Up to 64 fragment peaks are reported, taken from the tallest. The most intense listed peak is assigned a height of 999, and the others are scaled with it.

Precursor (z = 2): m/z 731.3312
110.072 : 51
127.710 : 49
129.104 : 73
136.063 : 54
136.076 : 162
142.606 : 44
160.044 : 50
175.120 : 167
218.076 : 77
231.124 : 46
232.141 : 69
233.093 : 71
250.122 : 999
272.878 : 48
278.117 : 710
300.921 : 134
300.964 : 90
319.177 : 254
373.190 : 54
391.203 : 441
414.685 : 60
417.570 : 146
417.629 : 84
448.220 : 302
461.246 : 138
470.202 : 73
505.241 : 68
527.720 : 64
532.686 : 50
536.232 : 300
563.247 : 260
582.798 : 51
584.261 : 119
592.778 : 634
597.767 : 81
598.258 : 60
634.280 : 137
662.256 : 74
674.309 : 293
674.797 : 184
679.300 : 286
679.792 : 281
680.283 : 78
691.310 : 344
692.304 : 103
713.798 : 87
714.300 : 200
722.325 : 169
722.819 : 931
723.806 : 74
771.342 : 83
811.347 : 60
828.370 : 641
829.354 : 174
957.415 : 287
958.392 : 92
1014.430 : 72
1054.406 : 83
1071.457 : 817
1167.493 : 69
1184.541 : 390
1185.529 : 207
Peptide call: NYLNEHQDESGR 0.99
Modifications: none | Elemental formula: C59H88N20O24 | Theoretical neutral mass: 1460.6280 Da | Matched intensity: 73% | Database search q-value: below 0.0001 | Order not fixed by the main ion series: none
Peak labels: 110.072 -> imm. H, 136.076 -> imm. Y, 175.120 -> y1, 232.141 -> y2, 250.122 -> a2, 278.117 -> b2, 319.177 -> y3, 373.190 -> b3-H2O, 391.203 -> b3, 414.685 -> y7^2, 448.220 -> y4, 470.202 -> y8-H2O^2, 505.241 -> b4, 527.720 -> y9-NH3^2, 536.232 -> y9^2, 563.247 -> y5, 584.261 -> y10-NH3^2, 592.778 -> y10^2, 634.280 -> b5, 674.309 -> y11^2, 691.310 -> y6, 722.325 -> precursor-H2O^2, 722.819 -> precursor-NH3^2, 771.342 -> b6, 811.347 -> y7-NH3, 828.370 -> y7, 957.415 -> y8, 1014.430 -> b8, 1071.457 -> y9, 1184.541 -> y10

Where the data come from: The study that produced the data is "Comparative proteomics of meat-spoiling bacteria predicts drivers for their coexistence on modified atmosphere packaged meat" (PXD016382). Experimental condition: material: bacterial cells; medium: meat simulation medium; time: exponential growth phase. The protease here was trypsin. Note that the data were acquired on Q Exactive HF-X with HCD fragmentation.